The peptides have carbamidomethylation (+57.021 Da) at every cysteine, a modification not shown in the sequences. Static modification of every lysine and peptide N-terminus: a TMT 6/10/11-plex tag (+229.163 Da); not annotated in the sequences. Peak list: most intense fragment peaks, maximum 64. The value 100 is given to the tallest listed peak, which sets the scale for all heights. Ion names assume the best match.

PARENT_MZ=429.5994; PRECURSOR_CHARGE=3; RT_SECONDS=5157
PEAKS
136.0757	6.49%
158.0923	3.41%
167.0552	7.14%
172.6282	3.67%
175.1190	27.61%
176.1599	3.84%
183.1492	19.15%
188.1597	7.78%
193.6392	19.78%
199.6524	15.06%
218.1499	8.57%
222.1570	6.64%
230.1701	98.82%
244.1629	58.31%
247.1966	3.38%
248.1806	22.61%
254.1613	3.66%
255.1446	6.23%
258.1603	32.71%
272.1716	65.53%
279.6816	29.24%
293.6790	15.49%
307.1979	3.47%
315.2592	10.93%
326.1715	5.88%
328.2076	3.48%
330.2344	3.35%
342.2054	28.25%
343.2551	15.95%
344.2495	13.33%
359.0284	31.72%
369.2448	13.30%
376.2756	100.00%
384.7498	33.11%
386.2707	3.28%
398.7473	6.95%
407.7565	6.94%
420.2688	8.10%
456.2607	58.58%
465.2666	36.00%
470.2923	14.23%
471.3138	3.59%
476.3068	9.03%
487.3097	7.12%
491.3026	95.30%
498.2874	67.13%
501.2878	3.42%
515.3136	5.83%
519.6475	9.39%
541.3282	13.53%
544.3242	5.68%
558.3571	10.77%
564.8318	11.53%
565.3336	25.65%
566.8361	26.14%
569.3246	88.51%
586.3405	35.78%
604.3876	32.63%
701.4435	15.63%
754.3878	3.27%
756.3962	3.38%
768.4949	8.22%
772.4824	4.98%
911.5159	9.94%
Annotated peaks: {"b1^2+": 193.6392, "intact tag": 230.1701, "b2^2+": 258.1603, "b3^2+": 293.6790, "PID internal": 326.1715, "b4^2+": 342.2054, "y1": 376.2756, "b1": 386.2707, "b5^2+": 398.7473, "b6^2+": 456.2607, "y2": 491.3026, "b2-17": 498.2874, "b2": 515.3136, "a3": 558.3571, "b3-17": 569.3246, "y3": 604.3876, "y4": 701.4435, "y5": 772.4824, "b6": 911.5159}
Putative peptide: REAPIDK - 99%
Mods: only the fixed ones
Theoretical neutral mass: 1285.7760 Da
Explained intensity: 52%
Bonds covered: 6 of 6
Neutral mass: 1285.776 Da
Termini: one end was not made by the enzyme
Stretches of unproven order: none

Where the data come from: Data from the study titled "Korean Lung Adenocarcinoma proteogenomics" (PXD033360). Organism of origin: Homo sapiens. Peptides were produced with trypsin as the protease. Peptides were fragmented with HCD and the spectra were recorded on Q Exactive.